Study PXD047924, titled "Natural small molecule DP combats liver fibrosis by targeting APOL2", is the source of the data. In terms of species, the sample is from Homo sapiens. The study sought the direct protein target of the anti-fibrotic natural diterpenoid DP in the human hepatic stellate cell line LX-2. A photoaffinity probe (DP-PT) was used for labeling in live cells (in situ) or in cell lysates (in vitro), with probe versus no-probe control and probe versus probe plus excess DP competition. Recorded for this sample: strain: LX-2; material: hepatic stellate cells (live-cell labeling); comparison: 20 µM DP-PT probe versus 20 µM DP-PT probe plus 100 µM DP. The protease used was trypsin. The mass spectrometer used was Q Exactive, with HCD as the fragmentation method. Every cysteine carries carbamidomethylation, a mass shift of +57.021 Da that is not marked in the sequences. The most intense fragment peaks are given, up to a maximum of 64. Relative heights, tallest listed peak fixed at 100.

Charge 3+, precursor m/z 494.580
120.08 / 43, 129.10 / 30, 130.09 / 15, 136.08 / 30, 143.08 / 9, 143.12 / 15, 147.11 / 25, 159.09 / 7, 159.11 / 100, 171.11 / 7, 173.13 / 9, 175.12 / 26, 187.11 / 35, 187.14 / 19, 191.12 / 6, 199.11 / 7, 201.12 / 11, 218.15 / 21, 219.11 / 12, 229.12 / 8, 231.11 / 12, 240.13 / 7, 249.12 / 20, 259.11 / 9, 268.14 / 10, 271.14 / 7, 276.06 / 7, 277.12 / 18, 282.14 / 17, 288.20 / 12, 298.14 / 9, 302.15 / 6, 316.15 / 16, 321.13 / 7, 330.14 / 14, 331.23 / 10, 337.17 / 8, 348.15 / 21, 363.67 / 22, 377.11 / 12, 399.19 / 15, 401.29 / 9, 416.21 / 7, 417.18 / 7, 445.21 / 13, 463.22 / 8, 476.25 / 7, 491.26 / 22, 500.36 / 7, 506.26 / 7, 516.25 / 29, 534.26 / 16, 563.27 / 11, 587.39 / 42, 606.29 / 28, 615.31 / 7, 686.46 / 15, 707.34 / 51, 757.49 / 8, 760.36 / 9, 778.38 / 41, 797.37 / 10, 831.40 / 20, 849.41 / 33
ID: SVEFAVAATDCIAK
Certainty: 0.99
Alternatives: none in contention
Calculated monoisotopic mass: 1480.7232 Da; Cleavages seen: 12 of 13; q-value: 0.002; Source protein: Alpha-2-HS-glycoprotein (AHSG, P12763); Position in protein: 198-211; Protein's organism: Bos taurus; Precursor neutral mass: 1480.718 Da; Specificity: one end was not made by the enzyme; Residues the ladder does not order: S1-V2
Peak labels: 120.08 is imm F, 129.10 is y1-H2O, 130.09 is y1-NH3, 143.08 is int AA, 143.12 is int AV-CO, 147.11 is y1, 159.11 is a2, 171.11 is int AV, 187.11 is b2, 191.12 is int FA-CO, 201.12 is y2-NH3, 218.15 is y2, 219.11 is int FA, 229.12 is int VE, 249.12 is int EF-CO, 259.11 is int EF-H2O, 276.06 is int DC, 277.12 is int EF, 298.14 is b3-H2O, 316.15 is b3, 330.14 is int EFA-H2O, 331.23 is y3, 348.15 is int EFA, 377.11 is int TDC, 416.21 is y8-H2O²⁺, 445.21 is b4-H2O, 463.22 is b4, 491.26 is y4, 506.26 is a5, 516.25 is b5-H2O, 534.26 is b5, 606.29 is y5, 615.31 is b6-H2O, 707.34 is y6, 760.36 is y7-H2O, 778.38 is y7, 831.40 is y8-H2O, 849.41 is y8